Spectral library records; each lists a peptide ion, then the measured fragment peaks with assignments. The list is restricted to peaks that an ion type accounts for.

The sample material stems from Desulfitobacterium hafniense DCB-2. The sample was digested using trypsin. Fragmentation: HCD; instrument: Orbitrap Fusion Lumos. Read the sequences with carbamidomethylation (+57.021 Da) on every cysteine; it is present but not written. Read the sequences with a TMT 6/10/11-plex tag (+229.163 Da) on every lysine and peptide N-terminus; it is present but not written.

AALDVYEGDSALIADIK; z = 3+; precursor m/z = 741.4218
102.056 [7] "E immonium"
136.077 [84] "Y immonium"
230.172 [81] "tag ion"
293.115 [21] "YE internal"
372.248 [10] "b2"
376.278 [85] "y1"
485.331 [10] "b3"
489.363 [58] "y2"
600.360 [78] "b4"
604.391 [36] "y3"
675.428 [53] "y4"
699.428 [100] "b5"
788.512 [35] "y5"
862.492 [42] "b6"
991.535 [29] "b7"
1163.584 [10] "b9"
1250.620 [9] "b10"
1321.653 [11] "b11"
Confidence: 99%

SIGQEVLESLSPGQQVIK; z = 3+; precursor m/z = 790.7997
101.071 [10] "Q immonium"
102.055 [8] "E immonium"
173.129 [8] "SL-CO internal"
186.088 [5] "GQ internal"
201.125 [10] "SL internal"
229.120 [5] "EV internal"
230.171 [42] "tag ion"
243.135 [8] "LE internal"
283.142 [25] "PGQ internal"
314.148 [6] "GQQ internal"
317.204 [12] "b1"
376.278 [70] "y1"
411.201 [18] "PGQQ internal"
430.289 [16] "b2"
487.312 [16] "b3"
489.363 [68] "y2"
499.817 [8] "y7 2+"
510.270 [9] "PGQQV internal"
587.377 [8] "a4"
588.432 [38] "y3"
615.371 [30] "b4"
699.464 [7] "y4-NH3"
716.419 [13] "a5"
716.492 [23] "y4"
744.414 [100] "b5"
815.488 [11] "a6"
843.483 [74] "b6"
901.574 [18] "y6"
956.569 [20] "b7"
998.626 [45] "y7"
1085.612 [16] "b8"
1086.615 [17] "b8 M+1"
1154.634 [18] "b9-H2O"
1155.636 [23] "b9-H2O M+1"
1172.644 [12] "b9"
1355.747 [5] "b11-NH3"
Confidence: 99%